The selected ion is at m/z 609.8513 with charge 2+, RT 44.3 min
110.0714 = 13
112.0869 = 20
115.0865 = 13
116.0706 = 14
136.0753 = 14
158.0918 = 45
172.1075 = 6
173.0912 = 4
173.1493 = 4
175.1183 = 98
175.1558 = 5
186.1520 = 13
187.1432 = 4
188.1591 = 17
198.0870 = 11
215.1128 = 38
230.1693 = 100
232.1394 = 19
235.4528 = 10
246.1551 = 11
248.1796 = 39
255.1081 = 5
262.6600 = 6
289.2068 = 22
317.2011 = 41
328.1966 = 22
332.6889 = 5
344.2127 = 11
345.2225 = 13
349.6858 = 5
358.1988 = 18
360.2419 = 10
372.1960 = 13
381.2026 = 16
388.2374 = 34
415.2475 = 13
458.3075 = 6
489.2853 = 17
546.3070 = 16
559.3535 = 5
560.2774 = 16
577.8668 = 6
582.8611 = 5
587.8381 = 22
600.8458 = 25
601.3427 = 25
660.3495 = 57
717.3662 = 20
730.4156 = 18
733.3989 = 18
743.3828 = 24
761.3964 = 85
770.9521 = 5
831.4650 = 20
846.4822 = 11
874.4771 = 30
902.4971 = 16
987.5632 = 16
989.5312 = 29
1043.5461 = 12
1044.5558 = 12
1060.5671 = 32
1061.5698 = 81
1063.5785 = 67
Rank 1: [+229.1629]-SATGNTILGR
Probability correct: 0.99
Modified residues: a TMT 6/10/11-plex tag on the N-terminus; Chemical formula: C48[13C]4H92N15[15N]O17; Theoretical neutral mass: 1217.6931 Da; Share of listed intensity explained: 60%; Source protein: GTPase IMAP family member 8 (Gimap8, Q75N62); Protein positions: 489-498; Protein's organism: Mus musculus; Stretches of unproven order: none
Identified fragments: 175.1183: y1, 232.1394: y2, 345.2225: y3, 458.3075: y4, 559.3535: y5, 730.4156: y7, 831.4650: y8, 902.4971: y9, 317.2011: b1, 388.2374: b2, 489.2853: b3, 546.3070: b4, 660.3495: b5, 761.3964: b6, 874.4771: b7, 987.5632: b8, 158.0918: y1-NH3, 215.1128: y2-NH3, 328.1966: y3-NH3, 743.3828: b6-H2O, 289.2068: a1, 360.2419: a2, 733.3989: a6, 846.4822: a7, 600.8458: parent-H2O²⁺, 601.3427: parent-NH3²⁺, 173.0912: internal-AT, 112.0869: imm R-NH3, 230.1693: cleaved tag

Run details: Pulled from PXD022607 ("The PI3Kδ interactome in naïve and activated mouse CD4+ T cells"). Sampled organism(s): Mus musculus. Sample conditions: material: CD4+ T cell blasts; extract: streptavidin affinity purification; mixed: p110δ-AviTag vs control pull-down, unstimulated vs TCR-stimulated. The proteins were cleaved with trypsin. Instrument: Q Exactive Plus, HCD.